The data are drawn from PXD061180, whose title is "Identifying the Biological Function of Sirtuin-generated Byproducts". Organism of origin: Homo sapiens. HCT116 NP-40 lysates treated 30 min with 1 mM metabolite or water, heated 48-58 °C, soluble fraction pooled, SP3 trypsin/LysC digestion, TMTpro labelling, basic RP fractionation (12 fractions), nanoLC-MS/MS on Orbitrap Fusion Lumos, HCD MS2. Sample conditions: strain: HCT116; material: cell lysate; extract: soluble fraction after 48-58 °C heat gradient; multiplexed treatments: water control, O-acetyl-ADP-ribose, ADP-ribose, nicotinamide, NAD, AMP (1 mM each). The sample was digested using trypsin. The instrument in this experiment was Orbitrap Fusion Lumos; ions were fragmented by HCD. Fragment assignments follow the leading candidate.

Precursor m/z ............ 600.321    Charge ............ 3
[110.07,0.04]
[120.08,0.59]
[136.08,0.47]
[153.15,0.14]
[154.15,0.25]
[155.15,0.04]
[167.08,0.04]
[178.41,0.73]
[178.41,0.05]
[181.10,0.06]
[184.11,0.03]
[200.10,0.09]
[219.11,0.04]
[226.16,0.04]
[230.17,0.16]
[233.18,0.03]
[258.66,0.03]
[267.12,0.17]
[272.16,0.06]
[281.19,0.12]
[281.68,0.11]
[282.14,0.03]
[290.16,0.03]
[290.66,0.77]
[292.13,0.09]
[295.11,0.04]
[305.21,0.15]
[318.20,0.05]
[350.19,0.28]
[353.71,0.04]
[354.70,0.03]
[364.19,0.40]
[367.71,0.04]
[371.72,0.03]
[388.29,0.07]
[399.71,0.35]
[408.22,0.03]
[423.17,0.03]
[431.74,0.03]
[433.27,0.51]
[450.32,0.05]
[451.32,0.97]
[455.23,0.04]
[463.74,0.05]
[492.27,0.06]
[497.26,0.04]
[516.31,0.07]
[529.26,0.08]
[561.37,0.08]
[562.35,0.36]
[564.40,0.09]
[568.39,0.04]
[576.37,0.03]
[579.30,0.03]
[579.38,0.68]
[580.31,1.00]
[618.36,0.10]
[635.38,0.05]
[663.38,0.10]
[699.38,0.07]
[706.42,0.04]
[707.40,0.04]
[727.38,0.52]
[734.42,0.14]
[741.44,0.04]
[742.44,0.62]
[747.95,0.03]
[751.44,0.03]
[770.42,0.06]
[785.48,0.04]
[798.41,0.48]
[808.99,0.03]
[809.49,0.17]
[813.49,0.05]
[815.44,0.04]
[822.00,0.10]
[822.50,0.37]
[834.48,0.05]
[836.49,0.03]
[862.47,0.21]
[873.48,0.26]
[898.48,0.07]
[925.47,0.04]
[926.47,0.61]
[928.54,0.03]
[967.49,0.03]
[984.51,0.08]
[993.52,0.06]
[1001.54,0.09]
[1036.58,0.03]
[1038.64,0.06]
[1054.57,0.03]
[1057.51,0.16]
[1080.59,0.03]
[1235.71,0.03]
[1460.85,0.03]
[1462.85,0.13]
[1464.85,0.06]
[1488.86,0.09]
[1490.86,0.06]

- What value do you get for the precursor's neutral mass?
  M = (m/z − 1.00728) × 3 = 1797.941 Da.

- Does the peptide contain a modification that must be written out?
  Reportable modification: yes; a TMTpro tag on the N-terminus, oxidation on M2 and a TMTpro tag on K9.

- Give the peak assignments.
  451.32 is y1, 226.16 is y1²⁺, 579.38 is y2, 742.44 is y3, 371.72 is y3²⁺, 873.48 is y4, 1001.54 is y5, 433.27 is b1, 580.31 is b2, 727.38 is b3, 798.41 is b4, 926.47 is b5, 1057.51 is b6, 561.37 is y2-H2O, 562.35 is y2-NH3, 281.68 is y2-NH3²⁺, 984.51 is y5-NH3, 516.31 is b2-CH4SO, 663.38 is b3-CH4SO, 734.42 is b4-CH4SO, 862.47 is b5-CH4SO, 993.52 is b6-CH4SO, 699.38 is a3, 770.42 is a4, 898.48 is a5, 200.10 is internal AQ, 219.11 is internal FA, 267.12 is internal M(+15.99)F-CO, 292.13 is internal YQ, 295.11 is internal M(+15.99)F, 423.17 is internal QMY, 120.08 is imm(F), 136.08 is imm(Y), 305.21 is tag ion

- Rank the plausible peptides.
  (+304.21)-QM(+15.99)FAQMYQK(+304.21)
Confidence in the match: confident